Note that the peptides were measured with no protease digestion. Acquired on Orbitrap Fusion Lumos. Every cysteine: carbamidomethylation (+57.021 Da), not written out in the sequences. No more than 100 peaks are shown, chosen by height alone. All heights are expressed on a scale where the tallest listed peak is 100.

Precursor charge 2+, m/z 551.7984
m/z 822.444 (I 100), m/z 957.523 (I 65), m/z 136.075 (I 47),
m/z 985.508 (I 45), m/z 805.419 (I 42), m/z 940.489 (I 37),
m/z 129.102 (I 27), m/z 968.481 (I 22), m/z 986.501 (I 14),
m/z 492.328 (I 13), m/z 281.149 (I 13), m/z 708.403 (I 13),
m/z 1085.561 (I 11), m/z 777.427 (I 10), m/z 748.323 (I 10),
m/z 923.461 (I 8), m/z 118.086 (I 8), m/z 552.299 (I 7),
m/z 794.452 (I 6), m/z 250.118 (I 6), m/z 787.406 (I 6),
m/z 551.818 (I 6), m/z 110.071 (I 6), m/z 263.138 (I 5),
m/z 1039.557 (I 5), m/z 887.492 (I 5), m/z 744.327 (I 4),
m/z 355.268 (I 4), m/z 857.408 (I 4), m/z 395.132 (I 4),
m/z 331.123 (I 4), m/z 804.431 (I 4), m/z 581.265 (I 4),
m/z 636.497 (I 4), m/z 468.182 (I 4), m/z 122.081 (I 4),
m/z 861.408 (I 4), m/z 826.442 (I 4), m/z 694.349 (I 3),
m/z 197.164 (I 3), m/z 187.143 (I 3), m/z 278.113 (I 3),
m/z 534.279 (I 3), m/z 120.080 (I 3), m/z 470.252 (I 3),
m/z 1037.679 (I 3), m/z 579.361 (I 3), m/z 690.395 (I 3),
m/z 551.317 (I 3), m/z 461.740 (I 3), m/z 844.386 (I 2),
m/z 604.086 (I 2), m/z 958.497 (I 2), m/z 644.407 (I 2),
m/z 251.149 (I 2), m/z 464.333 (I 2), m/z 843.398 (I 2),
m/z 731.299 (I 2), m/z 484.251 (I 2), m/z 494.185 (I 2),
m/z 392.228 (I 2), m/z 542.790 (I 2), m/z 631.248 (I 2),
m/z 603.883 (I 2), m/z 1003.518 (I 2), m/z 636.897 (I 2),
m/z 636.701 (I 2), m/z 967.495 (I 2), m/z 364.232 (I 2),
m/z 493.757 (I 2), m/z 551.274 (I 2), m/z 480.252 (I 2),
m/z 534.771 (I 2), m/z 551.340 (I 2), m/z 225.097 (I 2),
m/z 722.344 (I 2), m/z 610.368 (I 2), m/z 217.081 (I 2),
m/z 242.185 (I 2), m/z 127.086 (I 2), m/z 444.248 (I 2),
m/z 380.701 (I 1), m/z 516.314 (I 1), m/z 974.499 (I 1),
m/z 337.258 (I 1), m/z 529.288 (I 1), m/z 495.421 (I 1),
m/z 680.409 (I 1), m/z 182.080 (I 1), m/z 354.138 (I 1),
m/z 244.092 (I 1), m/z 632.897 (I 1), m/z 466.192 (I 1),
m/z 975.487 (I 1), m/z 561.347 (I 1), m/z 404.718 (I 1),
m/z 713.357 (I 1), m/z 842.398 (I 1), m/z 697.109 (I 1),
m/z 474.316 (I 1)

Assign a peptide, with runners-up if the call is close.
1) KLLHSENYV (near certain, 99%)

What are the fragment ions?
110.071 = imm H, 118.086 = y1+, 136.075 = imm Y, 217.081 = int SE, 225.097 = int HS, 242.185 = b2+, 244.092 = int EN, 250.118 = int NY-CO, 251.149 = int LH, 263.138 = y2-H2O+, 278.113 = int NY, 281.149 = y2+, 331.123 = int SEN, 337.258 = b3-H2O+, 354.138 = int HSE, 355.268 = b3+, 364.232 = int LLH, 464.333 = a4+, 468.182 = int HSEN, 474.316 = b4-H2O+, 484.251 = b8-H2O++, 492.328 = b4+, 494.185 = int SENY, 542.790 = precursor-H2O++, 561.347 = b5-H2O+, 579.361 = b5+, 680.409 = a6+, 690.395 = b6-H2O+, 708.403 = b6+, 731.299 = y6-NH3+, 748.323 = y6+, 794.452 = a7+, 804.431 = b7-H2O+, 805.419 = b7-NH3+, 822.444 = b7+, 843.398 = y7-H2O+, 844.386 = y7-NH3+, 861.408 = y7+, 967.495 = b8-H2O+, 968.481 = b8-NH3+, 974.499 = y8+, 985.508 = b8+

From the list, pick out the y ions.
y1, y2, y6, y7 and y8.

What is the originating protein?
Calcium-binding protein 39 (CAB39, Q9Y376, Homo sapiens), residues 216 to 224.

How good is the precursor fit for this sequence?
The computed m/z is 551.7982; the error is therefore +0.4 ppm.

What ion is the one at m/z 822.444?
Assignment for m/z 822.444: b7+, i.e. the first 7 residues (KLLHSEN), charge 1+.